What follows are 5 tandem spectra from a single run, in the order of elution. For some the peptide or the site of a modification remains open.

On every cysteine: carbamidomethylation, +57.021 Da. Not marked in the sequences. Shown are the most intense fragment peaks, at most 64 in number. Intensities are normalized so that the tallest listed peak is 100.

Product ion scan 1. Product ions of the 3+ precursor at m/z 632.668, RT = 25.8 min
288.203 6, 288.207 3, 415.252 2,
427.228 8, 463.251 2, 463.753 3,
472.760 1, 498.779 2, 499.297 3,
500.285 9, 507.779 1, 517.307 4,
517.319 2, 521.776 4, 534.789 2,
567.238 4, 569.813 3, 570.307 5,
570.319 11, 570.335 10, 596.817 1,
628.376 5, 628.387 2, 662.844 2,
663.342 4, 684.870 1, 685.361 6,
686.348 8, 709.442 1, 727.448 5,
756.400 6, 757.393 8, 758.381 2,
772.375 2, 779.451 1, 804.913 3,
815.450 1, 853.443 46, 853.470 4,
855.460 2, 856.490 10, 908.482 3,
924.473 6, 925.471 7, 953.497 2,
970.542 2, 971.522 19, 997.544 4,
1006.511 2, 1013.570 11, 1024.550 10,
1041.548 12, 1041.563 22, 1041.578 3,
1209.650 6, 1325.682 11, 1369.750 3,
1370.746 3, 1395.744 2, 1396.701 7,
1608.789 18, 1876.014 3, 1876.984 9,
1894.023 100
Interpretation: IRTEKVEN(deam)APADAPNIR as its M+1 isotope [0.90]
Intensity explained: 45%; Bonds covered: 11 of 16
Annotation: 288.203 y2, 427.228 y8 2+, 499.297 y4, 500.285 b4, 521.776 b9 2+, 570.307 b10 2+, 570.335 y5, 596.817 b11-H2O 2+, 628.376 b5, 663.342 b12 2+, 685.361 y6, 709.442 b6-H2O, 727.448 b6, 756.400 y7, 853.443 y8, 856.490 b7, 924.473 y9, 925.471 y9 M+1, 953.497 b8-H2O, 971.522 b8, 1024.550 b9-H2O, 1325.682 b12, 1395.744 y13, 1396.701 b13, 1608.789 y15-NH3

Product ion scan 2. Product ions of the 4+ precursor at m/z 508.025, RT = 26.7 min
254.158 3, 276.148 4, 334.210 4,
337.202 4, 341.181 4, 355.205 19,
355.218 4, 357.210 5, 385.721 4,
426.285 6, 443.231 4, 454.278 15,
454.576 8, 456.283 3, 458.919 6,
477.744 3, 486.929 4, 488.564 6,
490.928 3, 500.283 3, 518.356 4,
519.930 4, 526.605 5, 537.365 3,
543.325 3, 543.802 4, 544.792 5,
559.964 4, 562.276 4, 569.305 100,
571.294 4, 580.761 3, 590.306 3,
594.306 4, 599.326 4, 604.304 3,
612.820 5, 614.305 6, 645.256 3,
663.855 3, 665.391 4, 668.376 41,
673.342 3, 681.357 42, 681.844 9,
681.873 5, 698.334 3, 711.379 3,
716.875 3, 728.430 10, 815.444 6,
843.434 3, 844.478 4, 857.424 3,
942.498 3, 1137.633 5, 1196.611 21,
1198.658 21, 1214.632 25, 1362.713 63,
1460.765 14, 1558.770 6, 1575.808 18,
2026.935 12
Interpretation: RPTVN(deam)VFEN(deam)KNKIENPK [0.85]; RPTVN(deam)VFENKN(deam)KIENPK [0.10]
Positional isomers that this scan does not fully resolve.
Intensity explained: 57%; Bonds covered: 8 of 16
Annotation (best match): 254.158 b2, 276.148 b5-H2O 2+, 337.202 b3-H2O, 341.181 y3-NH3, 355.205 b3, 426.285 a4, 454.278 b4, 454.576 y11 3+, 569.305 b5, 594.306 b10 2+, 668.376 b6, 681.357 y11 2+, 728.430 y6, 815.444 b7, 1196.611 y10-H2O, 1214.632 y10, 1460.765 y12, 1558.770 y13-NH3, 1575.808 y13

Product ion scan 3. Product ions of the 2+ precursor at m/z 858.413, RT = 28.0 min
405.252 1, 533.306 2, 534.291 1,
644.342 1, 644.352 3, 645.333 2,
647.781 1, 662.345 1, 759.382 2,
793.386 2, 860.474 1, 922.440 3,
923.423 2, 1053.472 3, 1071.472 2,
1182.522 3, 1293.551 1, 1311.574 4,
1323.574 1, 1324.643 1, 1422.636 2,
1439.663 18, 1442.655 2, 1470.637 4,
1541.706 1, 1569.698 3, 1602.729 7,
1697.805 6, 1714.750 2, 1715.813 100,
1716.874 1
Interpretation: LYKQ(deam)EMYDHNFVK [0.70]; LYKQEMYDHN(deam)FVK [0.25]
Positional isomers that this scan does not fully resolve.
Annotation (best match): 405.252 b3, 534.291 b4, 644.352 y5, 645.333 b5-H2O, 647.781 y10-NH3 2+, 759.382 y6, 922.440 y7, 1053.472 y8, 1182.522 y9, 1293.551 y10-H2O, 1311.574 y10, 1323.574 b10, 1422.636 y11-NH3, 1439.663 y11, 1470.637 b11, 1541.706 a12, 1569.698 b12, 1602.729 y12, 1715.813 prec

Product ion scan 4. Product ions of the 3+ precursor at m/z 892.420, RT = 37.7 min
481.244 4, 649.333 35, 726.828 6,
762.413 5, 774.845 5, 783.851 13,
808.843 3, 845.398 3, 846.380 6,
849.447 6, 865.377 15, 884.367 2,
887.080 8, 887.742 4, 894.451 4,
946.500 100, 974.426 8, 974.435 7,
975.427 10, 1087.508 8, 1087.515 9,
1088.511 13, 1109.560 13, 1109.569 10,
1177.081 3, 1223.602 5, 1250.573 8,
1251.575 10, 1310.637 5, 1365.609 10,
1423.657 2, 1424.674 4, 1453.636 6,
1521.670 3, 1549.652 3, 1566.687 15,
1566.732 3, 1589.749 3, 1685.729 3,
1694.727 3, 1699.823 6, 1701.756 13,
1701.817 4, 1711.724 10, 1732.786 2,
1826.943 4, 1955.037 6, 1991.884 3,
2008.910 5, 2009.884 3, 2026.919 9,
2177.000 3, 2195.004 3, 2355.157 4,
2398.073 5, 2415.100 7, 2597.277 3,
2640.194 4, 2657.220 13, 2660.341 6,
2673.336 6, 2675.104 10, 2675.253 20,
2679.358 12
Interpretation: TCNKN(deam)NIEIYNSNYPSLPAGYGGK [0.35]; TCN(deam)KNNIEIYNSNYPSLPAGYGGK [0.30]; TCNKNN(deam)IEIYNSNYPSLPAGYGGK [0.25]
Positional isomers that this scan does not fully resolve.
Annotation (best match): 481.244 y5, 649.333 y7, 726.828 b12 2+, 762.413 y8, 774.845 b13-H2O 2+, 783.851 b13 2+, 846.380 b7, 849.447 y9, 865.377 b14 2+, 946.500 y10, 975.427 b8, 1088.511 b9, 1109.560 y11, 1223.602 y12, 1251.575 b10, 1310.637 y13, 1365.609 b11, 1424.674 y14, 1549.652 b13-NH3, 1566.687 b13, 1711.724 b14-H2O, 2008.910 b17-H2O, 2009.884 b17-NH3, 2026.919 b17, 2177.000 b19-H2O, 2195.004 b19, 2398.073 b21-NH3, 2415.100 b21, 2675.253 prec

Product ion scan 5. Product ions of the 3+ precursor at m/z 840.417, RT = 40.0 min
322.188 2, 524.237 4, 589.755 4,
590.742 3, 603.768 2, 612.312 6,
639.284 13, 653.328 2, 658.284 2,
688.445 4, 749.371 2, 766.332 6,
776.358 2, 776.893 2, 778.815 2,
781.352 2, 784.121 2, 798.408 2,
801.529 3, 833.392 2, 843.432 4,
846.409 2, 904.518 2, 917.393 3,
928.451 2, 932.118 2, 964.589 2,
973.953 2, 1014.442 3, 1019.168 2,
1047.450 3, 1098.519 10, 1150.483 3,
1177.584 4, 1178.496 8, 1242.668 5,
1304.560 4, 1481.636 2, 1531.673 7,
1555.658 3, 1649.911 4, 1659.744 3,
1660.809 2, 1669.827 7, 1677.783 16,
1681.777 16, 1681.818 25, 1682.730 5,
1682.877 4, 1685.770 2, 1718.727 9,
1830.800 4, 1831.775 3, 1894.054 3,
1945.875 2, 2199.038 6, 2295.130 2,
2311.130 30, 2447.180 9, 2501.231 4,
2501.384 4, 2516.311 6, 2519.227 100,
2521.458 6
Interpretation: AHLTDDQHQ(deam)MVYDYLISVNKK [0.80]; AHLTDDQ(deam)HQMVYDYLISVNKK [0.05]
Positional isomers that this scan does not fully resolve.
Annotation (best match): 322.188 b3, 524.237 b9 2+, 589.755 b10 2+, 639.284 b11 2+, 688.445 y6, 781.352 b7, 801.529 y7, 964.589 y8, 1047.450 b9, 1178.496 b10, 1242.668 y10, 1555.658 b13, 1718.727 b14, 1831.775 b15, 2311.130 y19, 2519.227 prec

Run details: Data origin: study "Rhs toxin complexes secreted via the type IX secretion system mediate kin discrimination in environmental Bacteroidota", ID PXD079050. Derived from Chryseobacterium nematophagum. The digestion used trypsin. Data acquired on timsTOF HT.